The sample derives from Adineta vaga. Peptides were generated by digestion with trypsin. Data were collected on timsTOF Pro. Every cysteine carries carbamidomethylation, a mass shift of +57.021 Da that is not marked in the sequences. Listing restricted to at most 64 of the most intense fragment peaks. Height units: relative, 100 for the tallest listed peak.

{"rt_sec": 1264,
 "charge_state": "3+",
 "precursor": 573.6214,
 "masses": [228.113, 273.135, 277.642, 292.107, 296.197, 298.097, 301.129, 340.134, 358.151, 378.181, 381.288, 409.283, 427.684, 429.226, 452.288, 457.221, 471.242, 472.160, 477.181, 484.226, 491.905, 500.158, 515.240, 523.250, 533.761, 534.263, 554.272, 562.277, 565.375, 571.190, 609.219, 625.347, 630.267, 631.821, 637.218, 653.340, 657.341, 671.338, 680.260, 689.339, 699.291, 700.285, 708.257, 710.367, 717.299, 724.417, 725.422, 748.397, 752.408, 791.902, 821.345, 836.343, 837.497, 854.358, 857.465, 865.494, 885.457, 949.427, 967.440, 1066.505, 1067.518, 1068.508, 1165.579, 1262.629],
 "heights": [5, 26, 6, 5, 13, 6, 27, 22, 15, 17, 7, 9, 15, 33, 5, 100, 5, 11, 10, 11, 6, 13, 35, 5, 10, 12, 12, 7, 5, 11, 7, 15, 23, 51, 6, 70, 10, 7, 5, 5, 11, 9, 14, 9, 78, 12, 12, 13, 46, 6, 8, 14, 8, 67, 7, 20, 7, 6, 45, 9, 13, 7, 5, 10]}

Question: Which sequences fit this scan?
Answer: HYGVPVVLHSDHCAK
Reliability: 99%
Other possibilities: n/a

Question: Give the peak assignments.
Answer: 273.135 a2, 277.642 b5^2+, 296.197 int VPV, 298.097 int HC, 301.129 b2, 358.151 b3, 378.181 y3, 409.283 int PVVL, 427.684 y7^2+, 429.226 a4, 457.221 b4, 477.181 int HSDH, 484.226 y8^2+, 500.158 int SDHC, 515.240 y4, 533.761 y9^2+, 534.263 y9^2+ M+1, 554.272 b5, 625.347 a6, 630.267 y5, 631.821 y11^2+, 653.340 b6, 671.338 b12^2+, 699.291 y6-H2O, 717.299 y6, 724.417 a7, 752.408 b7, 836.343 y7-H2O, 837.497 a8, 854.358 y7, 865.494 b8, 949.427 y8-H2O, 967.440 y8, 1066.505 y9, 1165.579 y10, 1262.629 y11

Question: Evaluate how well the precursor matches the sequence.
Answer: Since the calculated m/z is 573.6192, the error works out to +3.8 ppm.

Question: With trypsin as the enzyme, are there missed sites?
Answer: No site was missed.

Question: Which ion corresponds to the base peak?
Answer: The peak at m/z 457.221 comes from b4, that is, the first 4 residues (HYGV), charge 1+.

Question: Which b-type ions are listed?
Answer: b2, b3, b4, b5, b6, b7, b8 and b12.